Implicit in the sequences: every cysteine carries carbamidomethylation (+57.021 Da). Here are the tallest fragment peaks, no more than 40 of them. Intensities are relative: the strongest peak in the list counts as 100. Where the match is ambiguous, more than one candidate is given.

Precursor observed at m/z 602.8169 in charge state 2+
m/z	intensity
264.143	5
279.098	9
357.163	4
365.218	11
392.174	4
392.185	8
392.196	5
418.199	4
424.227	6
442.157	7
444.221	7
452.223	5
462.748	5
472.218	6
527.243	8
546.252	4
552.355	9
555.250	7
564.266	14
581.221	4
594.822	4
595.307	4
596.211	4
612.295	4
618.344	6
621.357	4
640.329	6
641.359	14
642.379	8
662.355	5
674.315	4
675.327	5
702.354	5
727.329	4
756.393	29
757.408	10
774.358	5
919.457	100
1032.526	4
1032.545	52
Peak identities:
- 365.218: y(3) +FAK
- 641.359: y(5) +YL
- 756.393: y(6) +D
- 919.457: y(7) +Y
- 1032.545: y(8) +L
- 564.266: b(5)
- 727.329: b(6) +Y
- 546.252: b(5)-H2O
- 279.098: int. YD
- 442.157: int. YDY
Sequence: TALYDYLFAK
Posterior probability: 99%
Mods: none
Chemical formula: C59H85N11O16
Theoretical neutral mass: 1203.6176 Da
Error: +1.4 ppm
Backbone bonds with an ion: 6 of 9
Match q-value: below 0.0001
Source protein: Glutamate--tRNA ligase (gltX, A0A3M7TM37)
Protein positions: 23-32
Organism: Chryseobacterium nematophagum

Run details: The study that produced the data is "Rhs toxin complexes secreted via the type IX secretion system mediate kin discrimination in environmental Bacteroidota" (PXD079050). The sample was prepared from Chryseobacterium nematophagum. The peptides come from proteins digested with trypsin. Recorded on timsTOF HT.